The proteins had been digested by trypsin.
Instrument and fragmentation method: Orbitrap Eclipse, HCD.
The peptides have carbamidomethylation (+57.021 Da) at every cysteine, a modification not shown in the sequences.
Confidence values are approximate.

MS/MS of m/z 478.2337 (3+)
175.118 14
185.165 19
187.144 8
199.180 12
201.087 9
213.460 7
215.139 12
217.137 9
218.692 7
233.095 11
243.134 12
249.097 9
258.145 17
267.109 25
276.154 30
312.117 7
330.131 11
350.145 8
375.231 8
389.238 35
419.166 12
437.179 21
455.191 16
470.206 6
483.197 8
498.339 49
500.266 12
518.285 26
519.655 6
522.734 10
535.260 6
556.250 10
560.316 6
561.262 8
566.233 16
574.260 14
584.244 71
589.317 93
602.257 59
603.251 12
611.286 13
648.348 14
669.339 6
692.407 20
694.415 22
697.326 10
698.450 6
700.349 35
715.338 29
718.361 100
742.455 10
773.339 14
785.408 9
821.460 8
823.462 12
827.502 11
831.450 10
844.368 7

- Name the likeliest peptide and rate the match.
  EHTSFLEAELEK [99%]

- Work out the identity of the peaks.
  {"718.36": "y6", "589.32": "y5", "584.24": "b5-H2O", "602.26": "b5", "389.24": "y3", "700.35": "y6-H2O", "276.15": "y2", "715.34": "b6", "518.29": "y4", "267.11": "b2", "437.18": "b4-H2O", "258.15": "y2-H2O", "455.19": "b4", "574.26": "a5", "215.14": "int LE-CO", "243.13": "int LE", "500.27": "y4-H2O", "330.13": "int EAE", "522.73": "b9++", "697.33": "b6-H2O", "831.45": "y7", "201.09": "int EA", "249.10": "b2-H2O", "350.15": "b3-H2O", "312.12": "int EAE-H2O"}

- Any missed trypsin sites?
  No, none.

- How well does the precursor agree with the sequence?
  theoretical_mz=478.2367; error=-6.2 ppm.

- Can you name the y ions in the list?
  y2, y3, y4, y5, y6 and y7.